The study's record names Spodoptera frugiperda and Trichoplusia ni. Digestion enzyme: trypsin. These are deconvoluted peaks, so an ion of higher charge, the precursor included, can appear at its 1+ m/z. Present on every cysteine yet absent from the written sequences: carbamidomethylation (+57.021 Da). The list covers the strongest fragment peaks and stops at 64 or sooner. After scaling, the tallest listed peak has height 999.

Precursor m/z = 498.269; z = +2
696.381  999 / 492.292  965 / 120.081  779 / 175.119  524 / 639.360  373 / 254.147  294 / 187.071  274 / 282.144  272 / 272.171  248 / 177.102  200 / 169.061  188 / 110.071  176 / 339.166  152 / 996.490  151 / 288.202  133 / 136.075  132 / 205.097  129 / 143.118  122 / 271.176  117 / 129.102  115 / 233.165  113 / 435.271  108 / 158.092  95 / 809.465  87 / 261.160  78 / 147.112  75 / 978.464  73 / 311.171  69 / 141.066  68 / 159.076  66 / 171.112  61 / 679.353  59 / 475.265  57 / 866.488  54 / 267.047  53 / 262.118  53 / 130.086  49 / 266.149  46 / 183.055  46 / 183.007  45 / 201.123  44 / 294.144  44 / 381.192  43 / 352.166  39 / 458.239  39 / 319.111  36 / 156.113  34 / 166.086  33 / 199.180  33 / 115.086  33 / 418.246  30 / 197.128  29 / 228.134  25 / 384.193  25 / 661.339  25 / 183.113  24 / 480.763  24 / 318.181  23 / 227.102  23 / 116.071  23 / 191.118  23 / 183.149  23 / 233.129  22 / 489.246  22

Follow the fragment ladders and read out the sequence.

At charge 2+, a precursor m/z of 498.269 gives a neutral mass of 994.523 Da.

Stepping through the y ions from the C-terminus, beginning from water plus a proton (19.018):
y1 175.119: +156.101 = R
y2 288.202: +113.083 = L/I
y3 435.271: +147.069 = F
y4 492.292: +57.021 = G
y5 639.360: +147.068 = F
y6 696.381: +57.021 = G
y7 809.465: +113.084 = L/I
y8 866.488: +57.023 = G
From the end of the y ladder to the whole peptide (MH+): 129.04 = E

matched_peptide = EGLGFGFLR; calculated_mass = 994.524 Da. Caveat: nothing in these steps tells L from I.

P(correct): 0.99
Peak labels:
120.081,F immonium
143.118,internal GL-CO
158.092,y1-NH3
159.076,a2
169.061,b2-H2O
171.112,internal GL
175.119,y1
177.102,internal GF-CO
187.071,b2
205.097,internal GF
228.134,internal GLG
233.165,internal FL-CO
261.160,internal FL
262.118,internal GFG
271.176,y2-NH3
282.144,b3-H2O
288.202,y2
318.181,internal LGF
339.166,b4-H2O
352.166,internal FGF
418.246,y3-NH3
435.271,y3
475.265,y4-NH3
492.292,y4
639.360,y5
679.353,y6-NH3
696.381,y6
809.465,y7
866.488,y8